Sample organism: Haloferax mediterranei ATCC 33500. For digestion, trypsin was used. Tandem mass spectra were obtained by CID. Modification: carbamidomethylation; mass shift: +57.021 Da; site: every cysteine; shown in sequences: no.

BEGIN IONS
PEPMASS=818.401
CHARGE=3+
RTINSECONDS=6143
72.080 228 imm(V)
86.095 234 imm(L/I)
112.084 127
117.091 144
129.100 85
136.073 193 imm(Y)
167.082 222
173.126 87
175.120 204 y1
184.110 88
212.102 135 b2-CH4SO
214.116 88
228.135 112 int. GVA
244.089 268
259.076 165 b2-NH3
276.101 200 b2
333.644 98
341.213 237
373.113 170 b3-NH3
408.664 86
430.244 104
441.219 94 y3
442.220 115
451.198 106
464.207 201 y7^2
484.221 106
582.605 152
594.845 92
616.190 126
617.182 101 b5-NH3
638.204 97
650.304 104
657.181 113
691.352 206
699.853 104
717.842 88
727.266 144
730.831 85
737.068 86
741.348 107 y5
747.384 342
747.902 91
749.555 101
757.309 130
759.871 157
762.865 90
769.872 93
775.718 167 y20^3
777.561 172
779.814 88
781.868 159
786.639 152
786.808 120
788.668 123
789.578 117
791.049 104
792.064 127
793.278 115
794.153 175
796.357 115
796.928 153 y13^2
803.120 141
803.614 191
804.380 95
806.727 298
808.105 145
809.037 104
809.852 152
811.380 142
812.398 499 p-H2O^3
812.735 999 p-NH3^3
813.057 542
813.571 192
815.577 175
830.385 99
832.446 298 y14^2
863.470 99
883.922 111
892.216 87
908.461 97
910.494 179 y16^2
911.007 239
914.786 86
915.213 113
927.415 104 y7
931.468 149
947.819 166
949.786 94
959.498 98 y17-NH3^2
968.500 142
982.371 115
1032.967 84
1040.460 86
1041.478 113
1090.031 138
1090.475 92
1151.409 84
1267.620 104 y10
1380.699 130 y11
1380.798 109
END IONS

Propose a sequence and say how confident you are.
QM[+15.9949]NEDGVAVILNLLGEHYHER
Posterior probability: 99%